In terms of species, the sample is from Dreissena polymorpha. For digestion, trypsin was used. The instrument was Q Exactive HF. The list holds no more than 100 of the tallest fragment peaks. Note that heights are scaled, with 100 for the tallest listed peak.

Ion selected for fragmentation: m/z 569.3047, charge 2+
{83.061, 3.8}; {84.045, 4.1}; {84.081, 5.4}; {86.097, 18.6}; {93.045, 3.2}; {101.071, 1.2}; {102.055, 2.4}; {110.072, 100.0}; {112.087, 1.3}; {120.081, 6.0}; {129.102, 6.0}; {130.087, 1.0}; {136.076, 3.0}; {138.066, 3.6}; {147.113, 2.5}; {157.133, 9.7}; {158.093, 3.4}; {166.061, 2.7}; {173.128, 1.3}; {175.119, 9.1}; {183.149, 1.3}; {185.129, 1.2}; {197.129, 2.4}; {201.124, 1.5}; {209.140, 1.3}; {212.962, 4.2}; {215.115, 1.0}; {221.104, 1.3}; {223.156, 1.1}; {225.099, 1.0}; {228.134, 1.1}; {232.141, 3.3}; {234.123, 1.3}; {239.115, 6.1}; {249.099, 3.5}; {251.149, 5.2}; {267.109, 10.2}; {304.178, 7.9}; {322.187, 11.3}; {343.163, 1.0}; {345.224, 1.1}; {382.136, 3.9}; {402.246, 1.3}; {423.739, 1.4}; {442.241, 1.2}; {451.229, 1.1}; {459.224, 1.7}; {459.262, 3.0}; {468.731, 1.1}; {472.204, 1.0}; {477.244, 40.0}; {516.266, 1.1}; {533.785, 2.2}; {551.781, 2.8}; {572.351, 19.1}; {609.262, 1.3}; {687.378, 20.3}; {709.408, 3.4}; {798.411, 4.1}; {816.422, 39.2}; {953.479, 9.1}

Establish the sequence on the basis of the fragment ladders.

The uncharged mass of the precursor at m/z 569.3047 (2+) is 1136.595 Da.

y series | from C-terminus | start H2O + H+ (19.018):
y1 175.119: +156.101 = R
y2 232.141: +57.022 = G
y3 345.224: +113.083 = L/I
y4 459.262: +114.038 = N
y5 572.351: +113.089 = L/I
y6 687.378: +115.027 = D
y7 816.422: +129.044 = E
y8 953.479: +137.057 = H
From the final y ion to the full peptide (MH+): 184.12 = tentatively A + L/I, order unknown

b ladder from the N-terminus, baseline proton = 1.007:
b2 185.129: +184.122 = tentatively A + L/I, order unknown
b3 322.187: +137.058 = H
b4 451.229: +129.042 = E

Combined: [184.122 Da]HEDLNLGR. These steps give only the mass of each gap. Read L as L or I.

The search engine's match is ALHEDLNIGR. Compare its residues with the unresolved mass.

184.122 Da is AL, whose residues add up to 184.121.
Peptide mass: 1136.594 Da (calculated).

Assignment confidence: 0.99
Ions assigned: 175.119 y1+, 232.141 y2+, 345.224 y3+, 459.262 y4+, 572.351 y5+, 687.378 y6+, 816.422 y7+, 953.479 y8+, 477.244 y8++, 533.785 y9++, 185.129 b2+, 322.187 b3+, 451.229 b4+, 158.093 y1-NH3+, 215.115 y2-NH3+, 442.241 y4-NH3+, 798.411 y7-H2O+, 468.731 y8-NH3++, 304.178 b3-H2O+, 157.133 a2+, 223.156 int. LH-CO, 228.134 int. LN, 239.115 int. HE-CO, 249.099 int. HE-H2O, 251.149 int. LH, 267.109 int. HE, 343.163 int. DLN, 382.136 int. HED, 472.204 int. EDLN, 84.045 imm. E-H2O, 86.097 imm. L/I, 102.055 imm. E, 110.072 imm. H, 112.087 imm. R-NH3